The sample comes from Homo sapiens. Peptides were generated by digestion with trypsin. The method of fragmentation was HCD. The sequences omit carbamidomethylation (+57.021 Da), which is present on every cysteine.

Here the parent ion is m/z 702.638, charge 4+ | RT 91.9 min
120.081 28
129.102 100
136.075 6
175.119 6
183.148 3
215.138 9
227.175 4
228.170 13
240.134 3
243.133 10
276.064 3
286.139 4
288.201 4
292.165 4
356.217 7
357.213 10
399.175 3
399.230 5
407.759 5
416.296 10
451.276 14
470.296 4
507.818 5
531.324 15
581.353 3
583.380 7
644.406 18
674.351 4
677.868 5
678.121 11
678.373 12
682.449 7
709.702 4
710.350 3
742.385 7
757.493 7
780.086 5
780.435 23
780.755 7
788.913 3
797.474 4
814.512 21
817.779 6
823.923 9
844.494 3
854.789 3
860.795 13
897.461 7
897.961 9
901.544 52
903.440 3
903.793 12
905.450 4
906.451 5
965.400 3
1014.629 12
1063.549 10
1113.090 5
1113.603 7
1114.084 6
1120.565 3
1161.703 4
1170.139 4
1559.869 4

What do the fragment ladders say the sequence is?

For precursor m/z 702.638 and charge 4+: neutral mass 2806.523 Da.

Series: y; read from: C-terminus; start: water plus a proton (19.018):
y1 175.119: +156.101 = R
y2 288.201: +113.082 = L/I
y3 416.296: +128.095 = K
y4 531.324: +115.028 = D
y5 644.406: +113.082 = L/I
y6 757.493: +113.087 = L/I
y7 814.512: +57.019 = G
y8 901.544: +87.032 = S
y9 1014.629: +113.085 = L/I
y10 1161.703: +147.074 = F
y(n) 1559.869: +398.166 = a gap, left open
Beyond the last y ion, up to the whole peptide (MH+): 1247.66 = a gap, left open

b ladder (N-terminus first), start = proton (1.007):
b2 228.170: +227.163 = a gap that could be K + V
b3 357.213: +129.043 = E
b4 470.296: +113.083 = L/I
b5 583.380: +113.084 = L/I
b6 682.449: +99.069 = V
b7 797.474: +115.025 = D
b9 1120.565: +323.091 = a gap that could be C(+57.02) + Y

Across the two ladders, b 1120.565 to the complement of y 1559.869: 128.10 = K

The steps fix {227.163}ELLVD{323.091}K{398.166}FLSGLLDKLR, where a mass stands for residues that they leave open. L is written for L/I.

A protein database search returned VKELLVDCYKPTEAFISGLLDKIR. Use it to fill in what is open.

Gap 227.163 -> VK (227.163)
Gap 323.091 -> C[Carbamidomethyl]Y (323.094)
Gap 398.166 -> PTEA (398.180)
Whole peptide: calculated 2806.530 Da, measured 2806.523.

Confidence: 99%
Peak labels:
m/z 120.081: Imm-F
m/z 136.075: Imm-Y
m/z 175.119: y1
m/z 215.138: int EL-CO
m/z 227.175: int LL
m/z 228.170: b2
m/z 243.133: int EL
m/z 276.064: int DC
m/z 288.201: y2
m/z 292.165: int YK
m/z 356.217: int ELL
m/z 357.213: b3
m/z 407.759: y7^2
m/z 416.296: y3
m/z 451.276: y8^2
m/z 470.296: b4
m/z 507.818: y9^2
m/z 531.324: y4
m/z 581.353: y10^2
m/z 583.380: b5
m/z 644.406: y5
m/z 677.868: y23^4
m/z 678.121: y23^4 isotope
m/z 678.373: y23^4 2nd isotope
m/z 682.449: b6
m/z 742.385: y19^3
m/z 757.493: y6
m/z 780.086: y20^3
m/z 780.435: y14^2
m/z 797.474: b7
m/z 814.512: y7
m/z 817.779: y21^3
m/z 823.923: b14^2
m/z 844.494: y15^2
m/z 860.795: y22^3
m/z 897.461: b15^2
m/z 897.961: b15^2 isotope
m/z 901.544: y8
m/z 1014.629: y9
m/z 1063.549: y18^2
m/z 1113.090: y19^2
m/z 1120.565: b9
m/z 1161.703: y10
m/z 1559.869: y14